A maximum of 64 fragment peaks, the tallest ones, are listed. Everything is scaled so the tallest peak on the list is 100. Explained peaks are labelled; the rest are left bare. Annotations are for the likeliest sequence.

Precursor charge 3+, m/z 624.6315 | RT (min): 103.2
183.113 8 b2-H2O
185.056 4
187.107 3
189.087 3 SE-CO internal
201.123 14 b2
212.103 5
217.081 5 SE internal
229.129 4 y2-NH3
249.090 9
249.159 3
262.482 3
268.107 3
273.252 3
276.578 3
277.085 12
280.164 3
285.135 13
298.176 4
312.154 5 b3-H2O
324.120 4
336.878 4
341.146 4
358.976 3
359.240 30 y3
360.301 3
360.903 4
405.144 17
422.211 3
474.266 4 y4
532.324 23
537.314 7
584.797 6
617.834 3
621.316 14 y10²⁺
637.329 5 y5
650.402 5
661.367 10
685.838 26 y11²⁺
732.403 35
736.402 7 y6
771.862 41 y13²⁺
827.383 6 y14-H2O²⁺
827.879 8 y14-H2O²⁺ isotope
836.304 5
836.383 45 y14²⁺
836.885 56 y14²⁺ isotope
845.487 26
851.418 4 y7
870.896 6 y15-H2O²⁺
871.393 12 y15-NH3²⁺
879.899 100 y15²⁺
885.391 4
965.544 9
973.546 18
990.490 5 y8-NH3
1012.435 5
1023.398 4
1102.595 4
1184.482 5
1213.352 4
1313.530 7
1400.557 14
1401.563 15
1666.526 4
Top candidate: ISEGDEAYRDVYDIAR (very high, 99%)
Monoisotopic mass: 1870.8697 Da; Precursor error: +1.6 ppm; Explained intensity: 56%; From protein: AMP nucleosidase (CT0458, Q8KF73); Protein positions: 15-30; Organism: Chlorobaculum tepidum
Probably mixed in: M(+15.99)EQIAEPFIR [z=2] - 277.085: b2 | 405.144: b3 | 532.324: y4 | 661.367: y5 | 732.403: y6 | 845.487: y7 | 973.546: y8 | 1102.595: y9

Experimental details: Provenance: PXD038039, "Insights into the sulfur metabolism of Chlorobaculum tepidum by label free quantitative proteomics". The material is from Chlorobaculum tepidum TLS. Experimental condition: material: whole cell lysate; time: 40 hours post incubation. Proteins were digested with trypsin. The fragments were produced by HCD.